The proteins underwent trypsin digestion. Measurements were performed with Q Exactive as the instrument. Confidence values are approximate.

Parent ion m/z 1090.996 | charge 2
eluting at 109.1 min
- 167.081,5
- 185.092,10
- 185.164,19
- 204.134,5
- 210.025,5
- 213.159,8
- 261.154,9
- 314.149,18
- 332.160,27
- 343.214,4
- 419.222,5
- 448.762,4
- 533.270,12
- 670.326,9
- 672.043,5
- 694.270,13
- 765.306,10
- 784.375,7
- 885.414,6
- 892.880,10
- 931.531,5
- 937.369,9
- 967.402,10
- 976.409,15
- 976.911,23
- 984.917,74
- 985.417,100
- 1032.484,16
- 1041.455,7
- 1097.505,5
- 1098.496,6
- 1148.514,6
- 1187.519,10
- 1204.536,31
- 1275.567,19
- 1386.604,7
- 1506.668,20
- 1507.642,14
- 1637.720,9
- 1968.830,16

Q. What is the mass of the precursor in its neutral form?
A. With 1.00728 as the proton mass, (m/z − 1.00728) × 2 = 2179.977 Da.

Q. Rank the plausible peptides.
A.
#1 VIPSFMCQAGDFTNHNGTGGK - 99%

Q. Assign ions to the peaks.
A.
| m/z | ion |
|---|---|
| 985.417 | y19^2 13C |
| 984.917 | y19^2 |
| 1204.536 | y12 |
| 332.160 | internal-PSF |
| 976.911 | y19-NH3^2 13C |
| 185.164 | a2 |
| 1275.567 | y13 |
| 314.149 | internal-PSF-H2O |
| 1032.484 | y10 |
| 1968.830 | y19 |
| 976.409 | y19-NH3^2 |
| 694.270 | internal-PSFMCQ |
| 533.270 | y6 |
| 1187.519 | y12-NH3 |
| 185.092 | internal-PS |
| 892.880 | y17^2 |
| 261.154 | y3 |
| 670.326 | y7 |
| 213.159 | b2 |
| 1041.455 | y20^2 |
| 784.375 | y8 |
| 1386.604 | y14-NH3 |
| 885.414 | y9 |
| 419.222 | y5 |
| 204.134 | y2 |
| 167.081 | internal-PS-H2O |

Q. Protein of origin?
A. Peptidyl-prolyl cis-trans isomerase F, mitochondrial (PPIF, P30405, Homo sapiens), residues 98 to 118.

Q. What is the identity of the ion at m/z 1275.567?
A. The ion y13 gives the peak at m/z 1275.567; it corresponds to the last 13 residues (AGDFTNHNGTGGK), charge 1+.

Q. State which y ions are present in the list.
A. y2, y3, y5, y6, y7, y8, y9, y10, y12, y13, y17, y19 and y20.

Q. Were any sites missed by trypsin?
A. Zero.